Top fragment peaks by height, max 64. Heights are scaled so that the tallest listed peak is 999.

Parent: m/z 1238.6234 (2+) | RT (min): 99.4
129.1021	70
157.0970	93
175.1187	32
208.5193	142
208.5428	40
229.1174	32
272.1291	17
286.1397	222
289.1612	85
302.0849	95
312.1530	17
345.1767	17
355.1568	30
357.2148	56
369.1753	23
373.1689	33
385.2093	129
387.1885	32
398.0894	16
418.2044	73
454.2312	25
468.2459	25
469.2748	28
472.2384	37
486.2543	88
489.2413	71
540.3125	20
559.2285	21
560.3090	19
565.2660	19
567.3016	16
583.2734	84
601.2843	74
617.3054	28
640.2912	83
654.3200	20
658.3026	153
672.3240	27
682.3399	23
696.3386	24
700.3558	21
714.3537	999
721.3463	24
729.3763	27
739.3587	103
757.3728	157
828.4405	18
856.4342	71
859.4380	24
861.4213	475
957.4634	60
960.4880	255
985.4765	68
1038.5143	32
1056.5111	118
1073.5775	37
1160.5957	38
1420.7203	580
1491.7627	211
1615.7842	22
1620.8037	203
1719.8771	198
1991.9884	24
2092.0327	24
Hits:
* GVEVTN[Deamidated]GVVEAPYSIVFPQAENR (99%)
Molecular formula: C110H170N28O37 | Cleavages seen: 20 of 22 | Measured neutral mass: 2475.232 Da | Order not fixed by the main ion series: G1-V2, P12-Y13
Peak labels: 129.10 a2, 157.10 b2, 175.12 y1, 229.12 int(VE), 286.14 b3, 289.16 y2, 357.21 a4, 373.17 int(VTN[Deamidated]G), 385.21 b4, 418.20 y3, 468.25 b5-H2O, 486.25 b5, 489.24 y4, 560.31 int(PYSIV), 583.27 b6-H2O, 601.28 b6, 617.31 y5, 640.29 b7-H2O, 658.30 b7, 696.34 y6-H2O, 714.35 y6, 729.38 a8, 739.36 b8-H2O, 757.37 b8, 828.44 a9, 856.43 b9, 861.42 y7, 960.49 y8, 985.48 b10, 1038.51 b11-H2O, 1056.51 b11, 1073.58 y9, 1160.60 y10, 1420.72 y12, 1491.76 y13, 1620.80 y14, 1719.88 y15, 2092.03 y19

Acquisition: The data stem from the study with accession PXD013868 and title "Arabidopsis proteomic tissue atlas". Sample organism: Arabidopsis thaliana. Experimental condition: strain: Columbia-0; genotype: wild type. Cleavage enzyme: trypsin. Which instrument and fragmentation? Q Exactive HF and HCD.